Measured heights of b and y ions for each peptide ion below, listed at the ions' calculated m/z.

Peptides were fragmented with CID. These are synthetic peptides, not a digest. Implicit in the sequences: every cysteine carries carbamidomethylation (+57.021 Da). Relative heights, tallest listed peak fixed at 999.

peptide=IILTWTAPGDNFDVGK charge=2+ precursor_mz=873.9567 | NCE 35
303.203 13 y3+
340.259 13 b3+
418.230 11 y4+
426.198 1 y8++
441.307 22 b4+
474.725 3 y9++
510.243 3 y10++
565.298 15 y5+
627.386 43 b5+
653.807 16 y12++
679.341 30 y6+
704.331 24 y13++
728.434 57 b6+
760.873 66 y14++
794.368 14 y7+
799.471 167 b7+
817.415 26 y15++
896.524 3 b8+
948.442 999 y9+
953.545 8 b9+
1019.479 327 y10+
1068.572 13 b10+
1120.527 326 y11+
1182.615 5 b11+
1306.606 109 y12+
1329.684 14 b12+
1407.654 54 y13+
1444.711 14 b13+
1520.738 18 y14+
1543.779 48 b14+
1600.801 9 b15+

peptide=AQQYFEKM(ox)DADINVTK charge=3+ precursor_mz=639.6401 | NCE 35
200.103 68 b2+
231.140 2 y4++
248.160 23 y2+
328.162 65 b3+
345.195 3 y6++
347.229 13 y3+
380.714 4 y7++
438.227 5 y8++
448.219 9 b7++
461.272 62 y4+
491.225 60 b4+
511.745 44 y9++
521.737 25 b8++
574.356 128 y5+
575.792 132 y10++
614.769 155 b10++
640.314 2 y11++
672.282 96 b11++
689.383 340 y6+
713.848 181 y12++
728.824 22 b12++
760.420 142 y7+
767.336 64 b6+
795.379 423 y13++
835.380 72 b14++
859.409 999 y14++
875.447 145 y8+
885.904 27 b15++
895.431 51 b7+
923.438 6 y15++
1022.482 45 y9+
1042.466 6 b8+
1150.577 6 y10+
1157.493 3 b9+
1228.530 2 b10+
1279.620 2 y11+
1343.557 5 b11+
1426.688 1 y12+
1456.641 2 b12+

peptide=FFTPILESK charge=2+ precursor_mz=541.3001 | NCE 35
234.145 80 y2+
295.144 433 b2+
295.181 433 y5++
343.708 19 y6++
363.187 27 y3+
394.232 76 y7++
396.192 446 b3+
476.271 29 y4+
589.356 24 y5+
606.329 13 b5+
686.408 706 y6+
719.413 22 b6+
787.456 999 y7+
848.455 59 b7+
934.524 22 y8+
935.487 13 b8+

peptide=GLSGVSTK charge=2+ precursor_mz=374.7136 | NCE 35
147.113 31 y1+
171.113 268 b2+
246.145 16 y5++
248.160 12 y2+
258.145 69 b3+
289.661 52 y6++
315.166 13 b4+
335.193 65 y3+
346.203 133 y7++
414.235 51 b5+
434.261 27 y4+
491.282 107 y5+
501.267 14 b6+
578.314 999 y6+
602.314 29 b7+
691.398 6 y7+

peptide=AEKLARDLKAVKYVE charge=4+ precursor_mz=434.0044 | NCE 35
148.060 78 y1+
165.095 1 b3++
201.087 43 b2+
247.129 12 y2+
257.155 1 b5++
262.149 1 b7+++
279.501 1 y7+++
299.843 2 b8+++
317.195 3 y8+++
319.181 7 y5++
329.182 7 b3+
335.206 15 b6++
354.700 49 y6++
355.538 10 y9+++
366.221 67 b10+++
392.719 999 b7++
399.243 20 b11+++
407.571 11 y10+++
410.192 26 y3+
418.747 64 y7++
441.942 29 b12+++
442.266 29 b4+
449.261 21 b8++
468.945 41 y12+++
475.289 453 y8++
496.296 94 b13+++
511.643 299 y13+++
513.303 143 b5+
513.309 143 b9++
538.287 95 y4+
548.827 60 b10++
554.658 89 y14+++
598.362 25 b11++
637.356 59 y5+
646.372 5 y11++
662.409 42 b12++
669.404 4 b6+
702.914 24 y12++
708.393 138 y6+
743.941 17 b13++
784.431 13 b7+
836.488 2 y7+
897.515 17 b8+
949.572 1 y8+
1025.610 1 b9+
1096.647 1 b10+
1195.716 1 b11+

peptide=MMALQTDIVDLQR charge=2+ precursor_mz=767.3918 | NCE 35
263.088 122 b2+
303.178 152 y2+
334.125 409 b3+
372.224 10 y6++
416.262 266 y3+
447.209 193 b4+
480.261 8 y8++
531.289 902 y4+
544.291 50 y9++
575.268 254 b5+
600.833 152 y10++
630.357 698 y5+
636.351 220 y11++
676.316 143 b6+
701.872 56 y12++
743.441 309 y6+
791.343 140 b7+
858.468 522 y7+
904.427 261 b8+
959.516 999 y8+
1003.495 293 b9+
1087.574 745 y9+
1118.522 162 b10+
1200.658 269 y10+
1231.606 115 b11+
1271.695 247 y11+
1359.665 79 b12+
1402.736 8 y12+

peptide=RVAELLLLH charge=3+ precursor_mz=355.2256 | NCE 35
156.077 108 y1+
191.626 66 y3++
228.632 38 b4++
248.168 353 y4++
256.177 19 b2+
269.161 190 y2+
285.174 181 b5++
304.710 152 y5++
327.214 110 b3+
341.716 959 b6++
382.245 999 y3+
398.258 271 b7++
454.284 24 y8++
454.800 20 b8++
456.257 447 b4+
495.329 499 y4+
569.341 622 b5+
608.413 58 y5+
682.425 71 b6+

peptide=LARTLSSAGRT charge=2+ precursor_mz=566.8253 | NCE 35
185.128 25 b2+
246.132 1 y5++
276.167 14 y2+
278.184 9 b5++
333.188 21 y3+
341.230 129 b3+
346.190 3 y7++
365.216 7 b7++
396.714 5 y8++
400.735 11 b8++
404.225 62 y4+
429.246 6 b9++
442.277 64 b4+
474.765 78 y9++
491.257 119 y5+
507.296 999 b10++
510.283 67 y10++
555.361 77 b5+
578.289 201 y6+
642.393 64 b6+
691.373 231 y7+
729.425 88 b7+
792.421 420 y8+
800.462 156 b8+
857.484 151 b9+
1013.585 3 b10+

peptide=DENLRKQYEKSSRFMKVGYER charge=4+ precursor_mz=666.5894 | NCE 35
234.116 4 y3++
245.077 60 b2+
251.141 15 y6+++
295.491 10 b7+++
304.162 24 y2+
312.161 47 y5++
343.844 10 y8+++
349.845 11 b8+++
359.120 39 b3+
376.208 49 y6++
378.704 8 b6++
395.878 9 y9+++
435.558 19 b10+++
442.733 65 b7++
464.569 17 b11+++
467.225 79 y3+
472.204 38 b4+
493.579 45 b12+++
496.598 84 y12+++
515.263 55 y8++
524.246 529 y4+
524.265 529 b8++
539.612 52 y13+++
545.613 143 b13+++
588.786 150 b9++
593.313 88 y9++
593.966 171 y14+++
623.315 335 y5+
628.305 491 b5+
636.653 214 y15+++
636.830 214 y10++
638.316 999 b15+++
652.833 218 b10++
679.351 89 y16+++
680.346 536 y11++
696.349 44 b11++
714.037 200 b17+++
731.385 247 y17+++
733.044 74 b18+++
739.865 77 b12++
744.393 712 y12++
751.410 97 y6+
756.400 250 b6+
787.399 89 b19+++
807.094 587 y19+++
808.914 447 y13++
817.916 75 b13++
882.450 93 y7+
884.458 103 b7+
890.446 486 y14++
891.450 210 b14++
954.475 72 y15++
956.970 48 b15++
1018.523 35 y16++
1021.018 52 b16++
1029.519 59 y8+
1047.522 30 b8+
1070.552 16 b17++
1096.573 1 y17++
1153.115 4 y18++
1176.564 51 b9+
1180.594 5 b19++
1185.620 21 y9+
1210.137 1 y19++
1304.659 3 b10+
1359.684 1 y11+
1391.691 2 b11+
1634.824 1 b13+

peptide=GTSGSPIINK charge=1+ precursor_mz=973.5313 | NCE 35
303.130 1 b4+
374.240 207 y3+
390.162 32 b5+
487.215 43 b6+
487.324 43 y4+
584.377 999 y5+
600.299 145 b7+
671.409 119 y6+
713.383 300 b8+
728.430 178 y7+
815.462 263 y8+
827.426 154 b9+
916.510 20 y9+

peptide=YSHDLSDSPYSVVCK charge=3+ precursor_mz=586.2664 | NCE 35
251.103 11 b2+
252.098 2 b4++
253.144 4 y4++
296.660 11 y5++
307.143 56 y2+
308.640 6 b5++
352.156 6 b6++
378.191 22 y6++
388.162 10 b3+
406.212 182 y3+
409.669 46 b7++
426.718 999 y7++
453.185 212 b8++
470.234 240 y8++
501.712 136 b9++
503.188 22 b4+
505.280 130 y4+
527.747 12 y9++
571.263 31 y10++
592.312 257 y5+
616.273 25 b5+
626.759 107 b11++
676.294 98 b12++
685.319 15 y12++
703.305 38 b6+
725.828 50 b13++
753.848 10 y13++
755.376 212 y6+
797.364 37 y14++
818.332 135 b7+
852.428 303 y7+
905.364 405 b8+
939.460 32 y8+
1002.416 3 b9+
1054.487 2 y9+
1141.519 1 y10+
1165.480 9 b10+
1252.512 1 b11+
1351.580 1 b12+
1450.649 1 b13+

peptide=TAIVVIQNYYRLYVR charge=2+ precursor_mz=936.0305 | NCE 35
274.187 44 y2+
286.176 401 b3+
385.245 627 b4+
437.251 270 y3+
484.313 508 b5+
550.335 576 y4+
573.806 132 y8++
597.397 366 b6+
637.836 186 y9++
661.367 364 b11++
694.378 252 y10++
706.436 142 y5+
717.909 105 b12++
725.456 234 b7+
743.912 244 y11++
793.446 396 y12++
799.440 34 b13++
839.499 251 b8+
849.988 152 y13++
869.499 252 y6+
885.507 326 y14++
1002.562 168 b9+
1032.562 145 y7+
1146.605 192 y8+
1165.625 96 b10+
1274.664 196 y9+
1321.726 392 b11+
1387.748 164 y10+
1434.810 356 b12+
1486.817 123 y11+
1585.885 23 y12+
1597.874 353 b13+
1696.942 999 b14+
1698.969 124 y13+

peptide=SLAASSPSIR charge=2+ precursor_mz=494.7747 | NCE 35
175.119 110 y1+
201.123 398 b2+
272.160 411 b3+
280.164 6 y5++
288.203 122 y2+
343.198 510 b4+
359.198 20 y7++
375.235 18 y3+
394.717 245 y8++
430.230 258 b5+
451.259 23 y9++
472.288 603 y4+
517.262 198 b6+
559.320 544 y5+
614.314 8 b7+
646.352 905 y6+
701.346 33 b8+
717.389 536 y7+
788.426 999 y8+
814.430 31 b9+